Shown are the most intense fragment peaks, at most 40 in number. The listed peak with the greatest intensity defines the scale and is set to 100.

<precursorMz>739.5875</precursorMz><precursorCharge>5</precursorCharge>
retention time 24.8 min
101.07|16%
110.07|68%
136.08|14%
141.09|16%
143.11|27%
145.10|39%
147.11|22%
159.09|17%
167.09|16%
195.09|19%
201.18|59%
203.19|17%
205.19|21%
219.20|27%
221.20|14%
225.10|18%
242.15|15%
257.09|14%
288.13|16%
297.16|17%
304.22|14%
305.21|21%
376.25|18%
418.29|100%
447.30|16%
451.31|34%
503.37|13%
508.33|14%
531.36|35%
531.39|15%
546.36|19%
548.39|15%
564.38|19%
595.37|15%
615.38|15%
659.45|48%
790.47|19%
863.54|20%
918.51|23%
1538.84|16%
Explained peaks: 110.07 is imm. H; 451.31 is y1+; 305.21 is intact tag; 546.36 is b3+; 376.25 is b1+; 159.09 is imm. W; 101.07 is imm. Q; 595.37 is y3+; 615.38 is b4-H2O+; 136.08 is imm. Y
Interpretation: [+304.2054]-AAVSHWQQQSYLDSGIHSGATTTAPSLSGK[+304.2054], possible
Observed mass: 3692.901 Da

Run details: Sample from Rattus norvegicus. Conditions of this sample: strain: Sprague-Dawley; material: whole brain tissue; time: 24 h after surgery; mixed groups: cecal ligation and puncture sepsis and sham surgery. The protease used was trypsin. The mass spectrometer used for acquisition was TripleTOF 5600.